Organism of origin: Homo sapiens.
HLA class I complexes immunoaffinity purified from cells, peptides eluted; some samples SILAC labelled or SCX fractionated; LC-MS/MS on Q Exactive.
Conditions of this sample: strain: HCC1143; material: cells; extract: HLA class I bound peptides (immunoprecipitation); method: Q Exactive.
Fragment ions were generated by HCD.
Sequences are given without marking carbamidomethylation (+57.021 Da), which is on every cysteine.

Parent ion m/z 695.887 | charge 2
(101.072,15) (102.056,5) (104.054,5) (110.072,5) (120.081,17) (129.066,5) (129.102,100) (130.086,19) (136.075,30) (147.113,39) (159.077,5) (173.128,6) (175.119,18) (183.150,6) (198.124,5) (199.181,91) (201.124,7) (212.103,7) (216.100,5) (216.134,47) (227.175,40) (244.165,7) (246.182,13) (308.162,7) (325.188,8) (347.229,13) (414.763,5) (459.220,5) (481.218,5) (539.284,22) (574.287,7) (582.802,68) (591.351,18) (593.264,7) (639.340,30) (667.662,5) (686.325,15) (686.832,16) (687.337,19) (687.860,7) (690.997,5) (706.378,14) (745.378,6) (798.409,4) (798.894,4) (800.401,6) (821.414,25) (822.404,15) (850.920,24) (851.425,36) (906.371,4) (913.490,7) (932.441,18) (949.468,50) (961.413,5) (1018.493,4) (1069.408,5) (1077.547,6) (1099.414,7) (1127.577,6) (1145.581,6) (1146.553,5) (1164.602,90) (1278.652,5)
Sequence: IISKQDDLMTVK (firm)
Mods: none; Formula: C60H107N15O20S; Calculated mass: 1389.7538 Da; Bonds covered: 11 of 11; From protein: Calcium uptake protein 2, mitochondrial (MICU2, Q8IYU8); Residues: 203-214; Taxon: Homo sapiens; Residues whose order the peaks leave open: none
Peaks accounted for:
mz,ion
147.113,y1
246.182,y2
347.229,y3
591.351,y5
706.378,y6
821.414,y7
949.468,y8
1077.547,y9
539.284,y9^2
1164.602,y10
582.802,y10^2
639.340,y11^2
227.175,b2
800.401,b7
913.490,b8
1145.581,b10
129.102,y1-18
130.086,y1-17
932.441,y8-17
574.287,y10-17^2
1127.577,b10-18
199.181,a2
173.128,int IS-28
198.124,int SK-18
201.124,int IS
216.134,int SK
459.220,int SKQD
101.072,Q immonium
104.054,M immonium